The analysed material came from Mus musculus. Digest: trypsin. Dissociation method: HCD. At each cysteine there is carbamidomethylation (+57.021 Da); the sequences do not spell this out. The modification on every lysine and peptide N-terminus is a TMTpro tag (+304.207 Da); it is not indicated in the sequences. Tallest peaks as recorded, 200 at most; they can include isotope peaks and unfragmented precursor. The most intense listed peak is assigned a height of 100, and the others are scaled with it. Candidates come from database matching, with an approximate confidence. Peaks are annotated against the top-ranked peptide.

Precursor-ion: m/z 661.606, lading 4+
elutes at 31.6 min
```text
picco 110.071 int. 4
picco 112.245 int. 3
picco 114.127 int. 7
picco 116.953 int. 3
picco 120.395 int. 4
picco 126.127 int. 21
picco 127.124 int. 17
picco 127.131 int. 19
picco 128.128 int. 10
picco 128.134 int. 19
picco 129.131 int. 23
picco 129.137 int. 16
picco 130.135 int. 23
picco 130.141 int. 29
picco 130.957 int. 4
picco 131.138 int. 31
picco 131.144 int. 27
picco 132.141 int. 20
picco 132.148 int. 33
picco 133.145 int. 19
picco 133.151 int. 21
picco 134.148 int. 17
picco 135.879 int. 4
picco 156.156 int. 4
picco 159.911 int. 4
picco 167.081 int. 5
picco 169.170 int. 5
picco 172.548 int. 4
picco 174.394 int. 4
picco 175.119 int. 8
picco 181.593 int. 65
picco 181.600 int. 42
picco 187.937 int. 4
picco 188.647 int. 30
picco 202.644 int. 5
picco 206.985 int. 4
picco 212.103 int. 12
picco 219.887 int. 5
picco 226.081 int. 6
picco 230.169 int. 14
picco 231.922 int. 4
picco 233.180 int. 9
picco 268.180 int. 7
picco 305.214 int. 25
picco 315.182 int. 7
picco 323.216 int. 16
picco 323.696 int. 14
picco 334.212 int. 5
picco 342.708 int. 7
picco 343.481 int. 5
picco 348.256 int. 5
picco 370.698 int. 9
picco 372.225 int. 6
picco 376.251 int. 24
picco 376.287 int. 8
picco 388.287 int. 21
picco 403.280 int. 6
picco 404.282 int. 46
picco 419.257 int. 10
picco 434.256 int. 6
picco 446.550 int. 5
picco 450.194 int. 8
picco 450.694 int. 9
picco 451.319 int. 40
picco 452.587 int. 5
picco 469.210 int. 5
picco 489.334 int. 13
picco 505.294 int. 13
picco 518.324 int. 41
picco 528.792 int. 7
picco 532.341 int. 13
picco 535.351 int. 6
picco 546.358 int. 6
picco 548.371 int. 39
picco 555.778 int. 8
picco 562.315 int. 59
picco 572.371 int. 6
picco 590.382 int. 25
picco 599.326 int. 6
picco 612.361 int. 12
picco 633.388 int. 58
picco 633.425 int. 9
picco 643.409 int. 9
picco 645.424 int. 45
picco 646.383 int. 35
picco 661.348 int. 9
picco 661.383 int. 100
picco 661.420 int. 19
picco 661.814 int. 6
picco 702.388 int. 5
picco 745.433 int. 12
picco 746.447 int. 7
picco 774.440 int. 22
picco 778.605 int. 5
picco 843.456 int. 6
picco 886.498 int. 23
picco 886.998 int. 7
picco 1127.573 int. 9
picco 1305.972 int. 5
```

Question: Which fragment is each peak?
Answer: 451.319 y1+ +K; 548.371 y2+ +P; 645.424 y3+ +P; 323.216 y3++; 404.282 b1+ +V; 518.324 b2+ +N; 646.383 b3+ +Q; 774.440 b4+ +Q; 745.433 y8-H3PO4++; 886.498 y11-H3PO4++; 376.287 a1+; 746.447 a4+; 305.214 tag ion; 126.127 reporter; 127.124 reporter; 127.131 reporter; 128.128 reporter; 128.134 reporter; 129.131 reporter; 129.137 reporter; 130.135 reporter; 130.141 reporter; 131.138 reporter; 131.144 reporter; 132.141 reporter; 132.148 reporter; 133.145 reporter; 133.151 reporter; 134.148 reporter; 886.998 y11-H3PO4++ iso1

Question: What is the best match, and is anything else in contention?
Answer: VNQQPNANDKNS[Phospho]PPK (99%)

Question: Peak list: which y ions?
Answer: y1, y2 and y3.

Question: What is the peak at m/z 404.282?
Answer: m/z 404.282 corresponds to b1+, i.e. the first residue (V), charge 1+.

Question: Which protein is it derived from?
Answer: Ubiquitin carboxyl-terminal hydrolase 14 (Usp14, Q9JMA1), residues 382 to 396.